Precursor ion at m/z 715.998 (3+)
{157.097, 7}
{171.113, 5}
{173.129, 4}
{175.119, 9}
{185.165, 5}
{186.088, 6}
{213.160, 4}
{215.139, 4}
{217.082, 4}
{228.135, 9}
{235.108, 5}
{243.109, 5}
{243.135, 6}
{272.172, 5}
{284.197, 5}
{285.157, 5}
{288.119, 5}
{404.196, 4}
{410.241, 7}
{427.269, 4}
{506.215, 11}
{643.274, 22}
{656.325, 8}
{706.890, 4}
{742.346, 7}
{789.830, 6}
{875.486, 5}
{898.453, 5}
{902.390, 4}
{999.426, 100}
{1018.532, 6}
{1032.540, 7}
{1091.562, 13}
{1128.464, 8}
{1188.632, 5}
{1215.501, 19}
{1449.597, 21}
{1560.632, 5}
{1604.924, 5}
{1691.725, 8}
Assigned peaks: 175.119 [y1 +R], 506.215 [y4 +C(cam)NG], 643.274 [y5 +H], 742.346 [y6 +V], 999.426 [y8 +PC(cam)], 1128.464 [y9 +E], 1215.501 [y10 +S], 1449.597 [y12 +SF], 789.830 [y13 2+ +E], 1691.725 [y14 +L], 157.097 [b2 +VG], 285.157 [b3 +Q], 1018.532 [b10], 1560.632 [y13-H2O], 171.113 [int GL], 186.088 [int GQ], 215.139 [int LE-CO], 217.082 [int ES], 235.108 [int SF], 243.109 [int GQG], 243.135 [int LE], 284.197 [int GLL]
Suggested sequence: VGQGLLESFSEPC(cam)VHC(cam)NGR
Match probability: 0.99
Calculated mass: 2144.9732 Da

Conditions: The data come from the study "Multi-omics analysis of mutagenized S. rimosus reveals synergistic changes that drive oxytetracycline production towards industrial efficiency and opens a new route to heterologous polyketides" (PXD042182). Taxon: Streptomyces rimosus subsp. rimosus. Experimental condition: material: cells. The sample was digested using trypsin. Spectrometer: Q Exactive HF. Charge deconvolution was applied to those fragments whose charge was readable.